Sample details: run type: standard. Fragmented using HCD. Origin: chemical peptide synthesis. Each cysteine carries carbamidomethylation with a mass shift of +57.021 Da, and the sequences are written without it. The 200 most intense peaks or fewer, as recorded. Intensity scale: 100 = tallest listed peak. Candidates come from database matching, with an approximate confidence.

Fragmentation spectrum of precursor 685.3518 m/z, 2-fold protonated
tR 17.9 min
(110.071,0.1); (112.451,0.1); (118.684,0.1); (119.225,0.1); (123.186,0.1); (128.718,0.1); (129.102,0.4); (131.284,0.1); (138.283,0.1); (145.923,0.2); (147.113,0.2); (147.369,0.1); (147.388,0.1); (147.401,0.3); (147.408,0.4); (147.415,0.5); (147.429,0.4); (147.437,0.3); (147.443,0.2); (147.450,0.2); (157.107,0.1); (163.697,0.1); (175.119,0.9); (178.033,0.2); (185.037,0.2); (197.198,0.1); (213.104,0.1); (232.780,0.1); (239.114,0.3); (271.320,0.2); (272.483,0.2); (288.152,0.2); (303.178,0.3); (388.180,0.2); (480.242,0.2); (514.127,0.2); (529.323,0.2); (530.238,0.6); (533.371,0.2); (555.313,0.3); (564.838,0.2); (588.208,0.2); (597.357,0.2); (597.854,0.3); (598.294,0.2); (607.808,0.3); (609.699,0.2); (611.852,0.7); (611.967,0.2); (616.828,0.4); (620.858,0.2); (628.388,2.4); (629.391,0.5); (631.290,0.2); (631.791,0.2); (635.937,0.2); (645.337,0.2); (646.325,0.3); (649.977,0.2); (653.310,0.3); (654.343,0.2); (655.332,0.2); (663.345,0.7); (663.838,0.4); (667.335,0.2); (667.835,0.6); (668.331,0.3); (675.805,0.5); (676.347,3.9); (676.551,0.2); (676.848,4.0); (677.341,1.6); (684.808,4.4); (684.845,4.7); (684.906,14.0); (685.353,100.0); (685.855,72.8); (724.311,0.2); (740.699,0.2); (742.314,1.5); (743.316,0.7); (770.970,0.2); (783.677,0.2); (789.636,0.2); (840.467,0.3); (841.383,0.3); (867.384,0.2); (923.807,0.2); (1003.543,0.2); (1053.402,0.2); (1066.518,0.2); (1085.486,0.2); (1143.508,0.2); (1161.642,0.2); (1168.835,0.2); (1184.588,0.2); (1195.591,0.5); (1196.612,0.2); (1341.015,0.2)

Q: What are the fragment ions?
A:
| m/z | ion |
|---|---|
| 175.119 | y1 |
| 529.323 | y4 |
| 628.388 | y5 |
| 840.467 | y7 |
| 1003.543 | y8 |
| 616.828 | y10^2+ |
| 239.114 | b2 |
| 530.238 | b4 |
| 742.314 | b6 |
| 841.383 | b7 |
| 1195.591 | b10 |
| 598.294 | b10^2+ |
| 157.107 | y1-H2O |
| 607.808 | y10-H2O^2+ |
| 724.311 | b6-H2O |
| 676.347 | precursor-H2O^2+ |
| 676.848 | precursor-NH3^2+ |
| 685.353 | precursor^2+ |
| 110.071 | immonium H |
| 629.391 | y5 13C |
| 685.855 | precursor^2+ 13C |
| 743.316 | b6 13C |

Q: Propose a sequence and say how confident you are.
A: HTQYPDVPTRR 98%

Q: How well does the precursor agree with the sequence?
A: Since the calculated m/z is 685.3522, the error works out to -0.6 ppm.